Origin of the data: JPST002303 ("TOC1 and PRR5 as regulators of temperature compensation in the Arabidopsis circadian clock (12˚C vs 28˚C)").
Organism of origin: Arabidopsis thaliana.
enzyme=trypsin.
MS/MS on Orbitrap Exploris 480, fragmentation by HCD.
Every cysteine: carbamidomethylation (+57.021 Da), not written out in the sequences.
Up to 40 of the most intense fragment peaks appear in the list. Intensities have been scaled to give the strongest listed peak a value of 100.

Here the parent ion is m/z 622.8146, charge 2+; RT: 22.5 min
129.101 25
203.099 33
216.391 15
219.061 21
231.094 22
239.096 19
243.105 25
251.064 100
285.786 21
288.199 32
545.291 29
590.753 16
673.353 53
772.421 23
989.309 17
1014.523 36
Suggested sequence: TENQVQQELR
How sure: fairly confident, 90%
Alternatives: nothing close
Modifications: none; Elemental formula: C50H85N17O20; Mass error: -0.8 ppm; Explained intensity: 52%; Bond coverage: 5 of 9; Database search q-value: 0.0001; Species: Arabidopsis thaliana
Fragment matches: 203.099 a2; 231.094 b2; 243.105 NQ internal; 288.199 y2; 545.291 y4; 673.353 y5; 772.421 y6; 1014.523 y8